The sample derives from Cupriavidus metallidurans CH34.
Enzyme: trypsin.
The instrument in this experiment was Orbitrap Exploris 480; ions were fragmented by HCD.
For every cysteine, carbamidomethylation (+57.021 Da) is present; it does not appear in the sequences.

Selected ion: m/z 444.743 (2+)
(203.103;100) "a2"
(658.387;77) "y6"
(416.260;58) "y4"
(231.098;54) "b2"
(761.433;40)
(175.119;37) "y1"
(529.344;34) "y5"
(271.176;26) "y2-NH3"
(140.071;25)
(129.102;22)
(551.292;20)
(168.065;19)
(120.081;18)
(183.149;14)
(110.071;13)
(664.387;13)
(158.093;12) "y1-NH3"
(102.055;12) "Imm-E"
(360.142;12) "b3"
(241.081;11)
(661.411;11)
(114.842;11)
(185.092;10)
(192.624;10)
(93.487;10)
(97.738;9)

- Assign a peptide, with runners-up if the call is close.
  TEELGAIR - 98%

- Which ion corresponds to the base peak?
  What appears at m/z 203.103 is a2, namely the first 2 residues (TE), charge 1+, minus CO.

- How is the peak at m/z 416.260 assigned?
  The peak at m/z 416.260 is the ion y4, which here means the last 4 residues (GAIR), charge 1+.

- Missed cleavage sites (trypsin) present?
  Zero.